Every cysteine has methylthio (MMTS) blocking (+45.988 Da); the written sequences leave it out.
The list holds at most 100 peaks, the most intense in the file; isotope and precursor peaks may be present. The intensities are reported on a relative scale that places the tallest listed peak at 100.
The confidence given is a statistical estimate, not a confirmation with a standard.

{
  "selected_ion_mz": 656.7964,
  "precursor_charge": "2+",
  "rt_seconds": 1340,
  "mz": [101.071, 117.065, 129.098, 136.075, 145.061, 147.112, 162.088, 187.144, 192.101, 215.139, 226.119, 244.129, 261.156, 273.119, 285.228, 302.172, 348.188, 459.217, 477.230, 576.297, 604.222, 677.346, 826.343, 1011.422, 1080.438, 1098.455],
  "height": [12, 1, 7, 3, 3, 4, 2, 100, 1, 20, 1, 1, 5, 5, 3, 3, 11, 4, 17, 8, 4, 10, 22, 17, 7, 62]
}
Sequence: TLSGQCTVESNK - 0.99
Modified residues: only the fixed ones
Elemental formula: C51H89N15O21S2
Mass error: -1.2 ppm
Bonds covered: 9 of 11
Protein: Vitellogenin-like (AOXY_G13922, A0AAD8G1Q3)
Position in protein: 1484-1495
Observed mass: 1311.578 Da
Peptide ends: one end was not made by the enzyme
Order not fixed by the main ion series: T1-L2, G4-Q5
Assignments: 101.071 -> immonium Q; 117.065 -> int. SG-CO; 145.061 -> int. SG; 147.112 -> y1; 187.144 -> a2; 215.139 -> b2; 244.129 -> y2-NH3; 261.156 -> y2; 273.119 -> int. SGQ; 302.172 -> b3; 348.188 -> y3; 459.217 -> y4-H2O; 477.230 -> y4; 576.297 -> y5; 677.346 -> y6; 826.343 -> y7; 1011.422 -> y9; 1080.438 -> y10-H2O; 1098.455 -> y10

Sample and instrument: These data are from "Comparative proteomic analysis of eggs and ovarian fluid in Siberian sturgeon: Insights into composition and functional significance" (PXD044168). Species: Acipenser baerii. Proteins were proteolysed with trypsin. Acquired on Orbitrap Exploris 480.